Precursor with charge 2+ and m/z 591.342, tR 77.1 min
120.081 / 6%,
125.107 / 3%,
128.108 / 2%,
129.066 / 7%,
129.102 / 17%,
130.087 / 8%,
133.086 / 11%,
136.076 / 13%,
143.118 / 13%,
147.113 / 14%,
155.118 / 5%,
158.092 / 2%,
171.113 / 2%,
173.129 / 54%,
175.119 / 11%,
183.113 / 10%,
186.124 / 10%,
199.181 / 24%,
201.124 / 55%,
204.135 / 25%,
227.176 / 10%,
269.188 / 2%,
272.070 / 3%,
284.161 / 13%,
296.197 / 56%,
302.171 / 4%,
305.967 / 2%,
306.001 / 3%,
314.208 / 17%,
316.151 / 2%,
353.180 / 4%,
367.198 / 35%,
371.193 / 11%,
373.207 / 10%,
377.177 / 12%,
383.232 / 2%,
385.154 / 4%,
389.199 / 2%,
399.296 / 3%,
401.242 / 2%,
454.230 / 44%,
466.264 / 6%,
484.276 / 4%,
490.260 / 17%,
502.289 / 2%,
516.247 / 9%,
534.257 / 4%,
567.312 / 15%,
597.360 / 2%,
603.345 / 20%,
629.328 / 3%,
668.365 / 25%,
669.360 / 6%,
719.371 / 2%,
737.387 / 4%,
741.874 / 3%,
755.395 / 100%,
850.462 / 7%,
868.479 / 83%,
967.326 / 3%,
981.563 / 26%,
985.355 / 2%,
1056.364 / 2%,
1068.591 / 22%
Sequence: LSILSTLSYGK
Chance of being right: 0.99
Modified residues: none
Formula: C54H92N12O17
Theoretical neutral mass: 1180.6703 Da
Matched intensity: 77%
Bond coverage: 10 of 10
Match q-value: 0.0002
Organism: Clostridioides difficile
Measured neutral mass: 1180.669 Da
Order not fixed by the main ion series: none
Ions assigned: 755.40: y7, 868.48: y8, 296.20: b3-H2O, 201.12: b2, 173.13: a2, 454.23: y4, 367.20: y3, 981.56: y9, 668.37: y6, 204.14: y2, 199.18: int. IL-CO, 1068.59: y10, 129.10: y1-H2O, 314.21: b3, 567.31: y5, 147.11: y1, 136.08: imm. Y, 284.16: y5^2, 186.12: y2-H2O, 183.11: b2-H2O, 227.18: int. IL, 130.09: y1-NH3, 850.46: y8-H2O, 302.17: int. LST, 737.39: y7-H2O, 597.36: b6-H2O, 401.24: int. SILS

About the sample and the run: Sample from Clostridioides difficile 630. The sample: strain: 630; material: spores; extract: total spore proteins, urea 8 M. The digest was prepared with trypsin. Precursors were fragmented using HCD; instrument: Q Exactive HF.